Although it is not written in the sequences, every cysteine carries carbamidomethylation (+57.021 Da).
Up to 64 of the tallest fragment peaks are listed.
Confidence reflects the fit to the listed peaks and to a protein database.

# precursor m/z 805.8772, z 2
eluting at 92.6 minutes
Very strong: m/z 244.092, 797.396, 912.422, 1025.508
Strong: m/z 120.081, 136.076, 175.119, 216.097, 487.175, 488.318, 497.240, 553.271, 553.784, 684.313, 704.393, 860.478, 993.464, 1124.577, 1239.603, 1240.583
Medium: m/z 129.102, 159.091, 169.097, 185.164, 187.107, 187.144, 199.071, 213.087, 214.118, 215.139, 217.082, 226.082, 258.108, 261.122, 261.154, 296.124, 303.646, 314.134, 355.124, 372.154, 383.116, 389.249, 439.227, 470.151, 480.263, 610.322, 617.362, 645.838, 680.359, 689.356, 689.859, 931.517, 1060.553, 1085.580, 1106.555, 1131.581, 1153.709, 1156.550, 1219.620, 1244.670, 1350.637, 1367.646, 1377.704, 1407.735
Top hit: NEQDVLDLMNYTR (near certain, 99%)
Modified residues: none
Formula: C67H107N19O25S
Intensity explained: 56%
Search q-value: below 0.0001
Source protein: 3-dehydroquinate dehydratase (aroD, Q8DUW4)
Residues: 150-162
Taxon: Streptococcus mutans
Precursor neutral mass: 1609.740 Da
Stretches of unproven order: N1-E2, Y11-T12
Fragment matches:
175.119,y1 +R
439.227,y3 +YT
553.271,y4 +N
684.313,y5 +M
797.396,y6 +L
912.422,y7 +D
1025.508,y8 +L
1124.577,y9 +V
1239.603,y10 +D
1367.646,y11 +Q
244.092,b2 +NE
372.154,b3 +Q
487.175,b4 +D
1106.555,y9-H2O
553.784,y9-H2O^2
1350.637,y11-NH3
226.082,b2-H2O
355.124,b3-NH3
470.151,b4-NH3
216.097,a2
258.108,internal EQ
136.076,Y immonium

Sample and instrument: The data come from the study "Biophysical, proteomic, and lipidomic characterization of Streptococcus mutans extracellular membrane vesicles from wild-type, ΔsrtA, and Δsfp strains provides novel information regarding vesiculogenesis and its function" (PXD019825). Taxonomy: Streptococcus mutans serotype C. Conditions of this sample: material: cytoplasmic membrane; medium: Terleckyj defined medium; genotype: srtA deletion. The digesting enzyme was trypsin. Acquisition instrument: Q Exactive HF.